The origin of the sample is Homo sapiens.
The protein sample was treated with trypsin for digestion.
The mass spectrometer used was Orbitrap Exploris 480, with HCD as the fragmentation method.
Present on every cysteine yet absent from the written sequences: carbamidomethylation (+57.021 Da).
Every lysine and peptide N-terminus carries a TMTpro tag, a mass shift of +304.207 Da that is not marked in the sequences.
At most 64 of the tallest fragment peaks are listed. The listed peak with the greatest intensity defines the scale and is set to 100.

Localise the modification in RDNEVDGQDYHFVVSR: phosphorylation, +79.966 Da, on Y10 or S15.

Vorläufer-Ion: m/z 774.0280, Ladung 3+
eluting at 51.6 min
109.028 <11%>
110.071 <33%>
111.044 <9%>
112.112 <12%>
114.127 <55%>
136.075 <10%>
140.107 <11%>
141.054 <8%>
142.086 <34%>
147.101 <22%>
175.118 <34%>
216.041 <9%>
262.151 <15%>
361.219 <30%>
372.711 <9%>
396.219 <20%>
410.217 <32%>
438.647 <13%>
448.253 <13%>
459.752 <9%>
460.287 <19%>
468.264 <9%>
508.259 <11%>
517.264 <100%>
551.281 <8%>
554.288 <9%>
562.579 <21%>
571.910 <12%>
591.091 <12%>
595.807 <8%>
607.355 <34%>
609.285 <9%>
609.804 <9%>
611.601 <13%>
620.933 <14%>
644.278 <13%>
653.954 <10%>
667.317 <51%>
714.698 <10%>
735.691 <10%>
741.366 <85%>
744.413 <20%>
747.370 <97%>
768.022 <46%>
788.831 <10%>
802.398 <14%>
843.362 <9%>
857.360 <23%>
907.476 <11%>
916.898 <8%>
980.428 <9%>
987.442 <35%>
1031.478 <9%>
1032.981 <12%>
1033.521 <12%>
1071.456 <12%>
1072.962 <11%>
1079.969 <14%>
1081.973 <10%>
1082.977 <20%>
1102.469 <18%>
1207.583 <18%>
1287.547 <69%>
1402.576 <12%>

There is a fit between y3 at 361.219, y5 at 607.355 and b11^2 at 857.360 and Y10, and none between y3 at 361.219, y5 at 607.355 and b11^2 at 857.360 and S15. Site assignment: Y10 (RDNEVDGQDY[Phospho]HFVVSR).

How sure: secure
Peak labels:
  517.264 b6^2
  741.366 prec-H3PO4^3
  1287.547 y10
  667.317 b9^2
  768.022 prec-H2O^3
  987.442 y7
  175.118 y1
  607.355 y5
  110.071 immonium H
  410.217 b4^2
  361.219 y3
  857.360 b11^2
  744.413 y6
  460.287 y4
  1102.469 y8
  262.151 y2
  802.398 b4-NH3
  644.278 y10^2
  1402.576 y11
  1033.521 b6
  508.259 b6-H2O^2
  788.831 b10^2
  136.075 immonium Y
  459.752 b5^2
  216.041 immonium Y(ph)
  980.428 b13^2
  609.804 b8^2
  372.711 y6^2